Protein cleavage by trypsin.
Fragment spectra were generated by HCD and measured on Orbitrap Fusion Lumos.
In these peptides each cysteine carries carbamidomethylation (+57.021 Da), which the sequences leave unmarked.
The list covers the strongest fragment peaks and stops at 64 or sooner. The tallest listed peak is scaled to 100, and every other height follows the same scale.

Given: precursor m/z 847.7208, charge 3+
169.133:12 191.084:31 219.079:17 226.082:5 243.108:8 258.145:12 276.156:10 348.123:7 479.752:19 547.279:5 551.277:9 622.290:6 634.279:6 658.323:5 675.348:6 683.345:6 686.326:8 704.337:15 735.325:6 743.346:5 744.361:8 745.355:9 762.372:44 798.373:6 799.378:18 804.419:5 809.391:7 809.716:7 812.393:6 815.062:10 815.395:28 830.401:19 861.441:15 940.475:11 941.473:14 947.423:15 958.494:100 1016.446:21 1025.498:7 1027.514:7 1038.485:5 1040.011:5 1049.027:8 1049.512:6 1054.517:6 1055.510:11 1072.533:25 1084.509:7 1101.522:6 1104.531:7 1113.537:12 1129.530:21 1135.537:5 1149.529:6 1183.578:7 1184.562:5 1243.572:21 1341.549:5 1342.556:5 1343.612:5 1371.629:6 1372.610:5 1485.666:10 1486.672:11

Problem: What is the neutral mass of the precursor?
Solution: Mass (neutral) 2540.141 Da, computed as (m/z − 1.00728) × 3.

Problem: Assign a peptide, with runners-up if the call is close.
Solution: SMESLRQDS[+79.9663]LNQNPVSQRDEK (98%)

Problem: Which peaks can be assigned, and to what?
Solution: a2+ (191.084), b2+ (219.079), internal-NQ (243.108), y2-H2O+ (258.145), y2+ (276.156), b3+ (348.123), y8++ (479.752), y4+ (547.279), b11-H3PO4++ (622.290), y5+ (675.348), internal-PVSQRD (683.345), b6-H2O+ (686.326), b6+ (704.337), b13-H3PO4++ (743.346), y6-H2O+ (744.361), y6-NH3+ (745.355), y6+ (762.372), p-H3PO4+++ (815.062), p-H3PO4+++ 13C (815.395), y7+ (861.441), y8-H2O+ (940.475), y8-NH3+ (941.473), b8+ (947.423), y8+ (958.494), b9-H3PO4+ (1016.446), y9-H2O+ (1054.517), y9-NH3+ (1055.510), y9+ (1072.533), b19-H3PO4++ (1084.509), b10-H3PO4+ (1129.530), y10-NH3+ (1183.578), b11-H3PO4+ (1243.572), b11+ (1341.549), b11+ 13C (1342.556), b12-H3PO4+ (1371.629), b13-H3PO4+ (1485.666), b13-H3PO4+ 13C (1486.672)